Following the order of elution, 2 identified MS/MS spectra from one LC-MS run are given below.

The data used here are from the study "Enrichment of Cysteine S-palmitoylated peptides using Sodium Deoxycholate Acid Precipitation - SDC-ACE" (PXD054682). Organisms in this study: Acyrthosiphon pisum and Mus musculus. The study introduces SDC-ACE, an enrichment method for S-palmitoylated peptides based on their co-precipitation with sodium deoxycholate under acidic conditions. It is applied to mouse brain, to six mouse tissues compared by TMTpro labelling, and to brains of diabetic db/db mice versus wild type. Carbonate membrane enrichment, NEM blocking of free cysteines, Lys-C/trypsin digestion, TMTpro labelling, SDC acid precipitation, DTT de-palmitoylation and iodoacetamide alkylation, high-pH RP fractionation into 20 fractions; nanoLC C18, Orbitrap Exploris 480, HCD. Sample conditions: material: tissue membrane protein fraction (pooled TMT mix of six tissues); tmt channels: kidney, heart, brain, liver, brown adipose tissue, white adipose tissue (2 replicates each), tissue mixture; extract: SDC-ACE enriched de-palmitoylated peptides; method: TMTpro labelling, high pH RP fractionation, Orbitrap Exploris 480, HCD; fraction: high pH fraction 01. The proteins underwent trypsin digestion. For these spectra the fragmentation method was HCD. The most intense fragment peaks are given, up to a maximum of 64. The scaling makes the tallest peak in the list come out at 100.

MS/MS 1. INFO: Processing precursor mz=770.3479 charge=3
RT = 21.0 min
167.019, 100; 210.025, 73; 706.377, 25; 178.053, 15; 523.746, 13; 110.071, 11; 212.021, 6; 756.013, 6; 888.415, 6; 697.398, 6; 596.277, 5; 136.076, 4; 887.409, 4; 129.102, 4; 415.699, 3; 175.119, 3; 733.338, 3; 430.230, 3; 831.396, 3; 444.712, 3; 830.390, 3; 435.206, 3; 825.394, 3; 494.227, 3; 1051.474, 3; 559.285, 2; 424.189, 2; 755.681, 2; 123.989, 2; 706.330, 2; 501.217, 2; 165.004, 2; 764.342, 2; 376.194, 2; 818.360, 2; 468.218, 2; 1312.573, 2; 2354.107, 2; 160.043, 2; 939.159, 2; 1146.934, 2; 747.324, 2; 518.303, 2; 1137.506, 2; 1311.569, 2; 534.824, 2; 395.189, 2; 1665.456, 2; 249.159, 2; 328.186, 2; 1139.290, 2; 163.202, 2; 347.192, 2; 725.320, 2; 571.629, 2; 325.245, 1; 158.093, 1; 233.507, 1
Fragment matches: 175.119: y1 | 376.194: y4 | 596.277: y6 | 733.338: y7 | 830.390: y8 | 415.699: y8++ | 887.409: y9 | 1137.506: y11 | 1311.569: y13 | 158.093: y1-NH3 | 435.206: y9-H2O++ | 110.071: immonium H | 136.076: immonium Y | 831.396: y8 isotope | 888.415: y9 isotope | 1312.573: y13 isotope
Possible identities:
- GRHESGSRQ(deam)SSSYGPHGYGSGR isolated at M+2 | probable
- GRHESGSRQSSSYGPHGYGSGR isolated at M+3 | unlikely
The extra dalton could be deamidation or an isotope peak.

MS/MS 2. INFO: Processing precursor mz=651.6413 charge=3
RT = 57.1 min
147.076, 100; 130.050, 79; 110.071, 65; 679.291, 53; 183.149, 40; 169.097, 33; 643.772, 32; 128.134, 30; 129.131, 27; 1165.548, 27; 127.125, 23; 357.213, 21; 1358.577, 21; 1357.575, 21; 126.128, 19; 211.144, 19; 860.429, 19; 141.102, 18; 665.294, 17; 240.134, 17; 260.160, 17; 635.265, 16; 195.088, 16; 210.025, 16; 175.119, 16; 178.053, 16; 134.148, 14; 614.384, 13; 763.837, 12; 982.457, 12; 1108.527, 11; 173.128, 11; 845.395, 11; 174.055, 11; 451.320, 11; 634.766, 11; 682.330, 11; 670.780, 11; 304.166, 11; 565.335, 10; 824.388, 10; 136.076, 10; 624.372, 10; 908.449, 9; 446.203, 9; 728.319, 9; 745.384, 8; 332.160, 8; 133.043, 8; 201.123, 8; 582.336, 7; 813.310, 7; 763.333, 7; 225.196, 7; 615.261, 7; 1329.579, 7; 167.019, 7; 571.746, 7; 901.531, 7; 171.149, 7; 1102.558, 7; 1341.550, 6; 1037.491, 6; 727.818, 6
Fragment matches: 147.076: y1 | 260.160: y2 | 357.213: y3 | 1108.527: y11 | 332.160: b2 | 446.203: b3 | 682.330: b5 | 845.395: b6 | 982.457: b7 | 571.746: b8++ | 615.261: b9++ | 643.772: b10++ | 1357.575: b11 | 679.291: b11++ | 727.818: b12++ | 763.333: b13++ | 130.050: y1-NH3 | 634.766: b10-H2O++ | 635.265: b10-NH3++ | 670.780: b11-NH3++ | 304.166: a2 | 1329.579: a11 | 141.102: int AP-CO | 169.097: int AP | 183.149: int PL-CO | 211.144: int PL | 240.134: int APA | 110.071: immonium H | 133.043: immonium C(cam) | 136.076: immonium Y | 728.319: b12++ isotope | 763.837: b13++ isotope | 1358.577: b11 isotope
Possible identities:
- W(diox)LNVHYHC(cam)SGAPAAPLQ | probable